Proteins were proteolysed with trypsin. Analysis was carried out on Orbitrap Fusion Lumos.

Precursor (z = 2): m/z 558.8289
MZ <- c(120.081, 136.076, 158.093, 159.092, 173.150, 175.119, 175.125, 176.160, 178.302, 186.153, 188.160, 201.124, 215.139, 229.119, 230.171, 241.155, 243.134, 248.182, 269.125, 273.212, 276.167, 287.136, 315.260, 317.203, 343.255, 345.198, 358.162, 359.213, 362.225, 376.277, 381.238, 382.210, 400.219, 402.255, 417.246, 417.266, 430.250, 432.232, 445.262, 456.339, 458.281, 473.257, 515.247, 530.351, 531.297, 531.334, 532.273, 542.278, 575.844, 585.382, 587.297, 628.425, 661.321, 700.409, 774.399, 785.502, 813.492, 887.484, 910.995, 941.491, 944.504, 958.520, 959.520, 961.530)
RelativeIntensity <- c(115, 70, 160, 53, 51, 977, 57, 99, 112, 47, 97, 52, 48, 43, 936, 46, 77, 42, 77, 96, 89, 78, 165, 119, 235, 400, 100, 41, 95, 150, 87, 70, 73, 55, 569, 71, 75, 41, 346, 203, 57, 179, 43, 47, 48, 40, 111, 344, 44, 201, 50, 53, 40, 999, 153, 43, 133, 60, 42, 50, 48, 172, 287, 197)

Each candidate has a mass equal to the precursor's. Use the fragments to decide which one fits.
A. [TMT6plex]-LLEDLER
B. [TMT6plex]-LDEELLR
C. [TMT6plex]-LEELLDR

Option A: [TMT6plex]-LLEDLER. Ion matches (b and y): 10 for A, 4 for B and 3 for C.

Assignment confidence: firm
Fragment assignments: 158.093 y1-NH3, 175.119 y1, 201.124 internal-DL-CO, 215.139 internal-LE-CO, 229.119 internal-DL, 230.171 cleaved tag, 243.134 internal-LE, 287.136 y2-NH3, 315.260 a1, 343.255 b1, 358.162 internal-LED, 400.219 y3-NH3, 417.246 y3, 456.339 b2, 515.247 y4-NH3, 532.273 y4, 585.382 b3, 661.321 y5, 700.409 b4, 774.399 y6, 785.502 a5, 813.492 b5